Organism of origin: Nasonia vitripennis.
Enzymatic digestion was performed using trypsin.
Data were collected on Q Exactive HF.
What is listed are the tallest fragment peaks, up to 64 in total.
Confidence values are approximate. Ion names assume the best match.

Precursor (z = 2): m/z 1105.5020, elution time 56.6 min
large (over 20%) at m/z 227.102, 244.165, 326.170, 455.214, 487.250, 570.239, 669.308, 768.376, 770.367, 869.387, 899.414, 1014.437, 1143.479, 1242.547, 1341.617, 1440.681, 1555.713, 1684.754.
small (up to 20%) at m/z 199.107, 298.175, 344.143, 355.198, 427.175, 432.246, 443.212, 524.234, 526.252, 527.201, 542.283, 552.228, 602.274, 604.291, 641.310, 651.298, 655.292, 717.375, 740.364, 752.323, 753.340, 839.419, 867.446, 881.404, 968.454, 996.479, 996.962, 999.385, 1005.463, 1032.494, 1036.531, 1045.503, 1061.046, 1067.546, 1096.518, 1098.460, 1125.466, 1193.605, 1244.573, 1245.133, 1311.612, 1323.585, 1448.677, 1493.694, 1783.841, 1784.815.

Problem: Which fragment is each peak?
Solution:
y2 +PK: 244.165
y4 +NE: 487.250
y5 +D: 602.274
y7 +PA: 770.367
y8 +E: 899.414
y9 +D: 1014.437
y10 +E: 1143.479
y11 +V: 1242.547
y12 +V: 1341.617
y13 +V: 1440.681
y14 +D: 1555.713
y15 +E: 1684.754
y18++ +PEV: 1005.463
b5: 526.252
b6 +E: 655.292
b8 +DV: 869.387
b9 +V: 968.454
y3-H2O: 355.198
y7-NH3: 753.340
y8-H2O: 881.404
y10-H2O: 1125.466
internal EP-CO: 199.107
internal EP: 227.102
internal PEV: 326.170
internal VED: 344.143
internal VEDV: 443.212
internal EPEV: 455.214
internal PEVED: 570.239
internal PEVEDV: 669.308

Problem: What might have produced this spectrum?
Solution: AEPEVEDVVVEDEPADNEPK
Est. probability: 99%
Could also be: none found

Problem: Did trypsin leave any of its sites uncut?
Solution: No site was missed.

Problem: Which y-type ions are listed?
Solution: y2, y4, y5, y7, y8, y9, y10, y11, y12, y13, y14, y15 and y18.

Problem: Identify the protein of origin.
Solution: Calnexin (100124226, A0A7M7QIR3), residues 26 to 45.

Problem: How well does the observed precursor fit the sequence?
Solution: With a calculated m/z of 1105.5028, the error comes to -0.7 ppm.